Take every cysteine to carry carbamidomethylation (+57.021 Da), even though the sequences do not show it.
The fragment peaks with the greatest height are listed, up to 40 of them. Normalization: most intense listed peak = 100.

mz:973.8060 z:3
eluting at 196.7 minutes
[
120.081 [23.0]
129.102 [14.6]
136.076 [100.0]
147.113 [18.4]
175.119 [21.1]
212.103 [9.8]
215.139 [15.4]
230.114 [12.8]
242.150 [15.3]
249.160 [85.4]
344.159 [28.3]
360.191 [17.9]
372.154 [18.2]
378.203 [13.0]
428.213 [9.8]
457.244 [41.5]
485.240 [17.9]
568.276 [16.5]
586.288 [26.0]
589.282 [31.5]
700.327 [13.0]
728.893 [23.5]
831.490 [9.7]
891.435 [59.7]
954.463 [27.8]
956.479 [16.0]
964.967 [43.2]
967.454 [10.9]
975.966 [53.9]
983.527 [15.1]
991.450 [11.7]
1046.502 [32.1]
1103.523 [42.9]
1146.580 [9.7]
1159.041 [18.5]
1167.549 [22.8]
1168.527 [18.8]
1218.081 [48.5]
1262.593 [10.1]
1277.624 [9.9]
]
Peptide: (pyro)-QPYITQNYFPVGTVVEYECRPGYR (prob. 90%)
Modified residues: cyclisation to pyroglutamate on the N-terminus | Molecular formula: C134H191N33O39S | Calculated monoisotopic mass: 2918.3698 Da | Bonds covered: 8 of 23
Annotated peaks:
175.119: y1
891.435: y15++
964.967: y16++
1046.502: y17++
1103.523: y18++
1167.549: y19++
1218.081: y20++
372.154: b3
485.240: b4
586.288: b5
991.450: b8
1159.041: y19-NH3++
568.276: b5-H2O
344.159: a3
457.244: a4
212.103: int. TQ-H2O
215.139: int. IT
230.114: int. TQ
360.191: int. YIT-H2O
378.203: int. YIT
120.081: imm(F)
136.076: imm(Y)

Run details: The sample was prepared from Homo sapiens. Experimental condition: strain: SUM159; material: cancer cells; resistance: MZ1-resistant; extract: total proteome. Digested with trypsin. Frag. method: HCD.